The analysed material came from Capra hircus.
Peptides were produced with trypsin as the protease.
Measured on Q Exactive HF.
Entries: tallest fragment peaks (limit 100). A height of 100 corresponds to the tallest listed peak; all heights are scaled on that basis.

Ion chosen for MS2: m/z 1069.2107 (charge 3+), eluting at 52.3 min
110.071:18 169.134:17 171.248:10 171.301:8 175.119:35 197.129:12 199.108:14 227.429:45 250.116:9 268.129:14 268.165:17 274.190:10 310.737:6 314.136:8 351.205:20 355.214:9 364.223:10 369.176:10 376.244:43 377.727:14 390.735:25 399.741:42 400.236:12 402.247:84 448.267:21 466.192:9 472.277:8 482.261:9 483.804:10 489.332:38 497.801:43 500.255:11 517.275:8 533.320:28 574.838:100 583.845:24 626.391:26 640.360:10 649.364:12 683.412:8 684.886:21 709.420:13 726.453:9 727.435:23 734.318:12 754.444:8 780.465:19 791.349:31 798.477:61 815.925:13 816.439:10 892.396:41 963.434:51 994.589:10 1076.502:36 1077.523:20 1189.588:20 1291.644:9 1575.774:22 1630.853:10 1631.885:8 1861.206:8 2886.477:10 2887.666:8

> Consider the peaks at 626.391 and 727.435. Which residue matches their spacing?
Between the peaks lies a gap of 101.044, matching threonine (T), for which the residue mass is 101.048.

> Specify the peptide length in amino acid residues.
The peptide has 29 residues.

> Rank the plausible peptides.
[+304.2054]-AIHTAPVATMAFDPTSTLLATGGC[+57.0215]DGAVR (0.99)

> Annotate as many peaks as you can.
110.071 Imm-H, 169.134 int PV-CO, 175.119 y(1), 197.129 int PV, 199.108 int PT, 268.165 int APV, 274.190 y(2), 314.136 int DPT, 355.214 b(4)-H2O++, 364.223 b(4)++, 376.244 b(1), 390.735 b(5)-H2O++, 399.741 b(5)++, 402.247 y(4), 448.267 b(6)++, 489.332 b(2), 497.801 b(7)++, 500.255 y(5)-NH3, 517.275 y(5), 533.320 b(8)++, 574.838 b(9)-H2O++, 583.845 b(9)++, 626.391 b(3), 640.360 b(10)-H2O++, 649.364 b(10)++, 684.886 b(11)++, 709.420 b(4)-H2O, 727.435 b(4), 734.318 y(7), 780.465 b(5)-H2O, 791.349 y(8), 798.477 b(5), 815.925 b(13)++, 892.396 y(9), 963.434 y(10), 994.589 b(7), 1076.502 y(11), 1189.588 y(12), 1575.774 y(16), 1630.853 b(13)

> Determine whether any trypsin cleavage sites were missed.
None.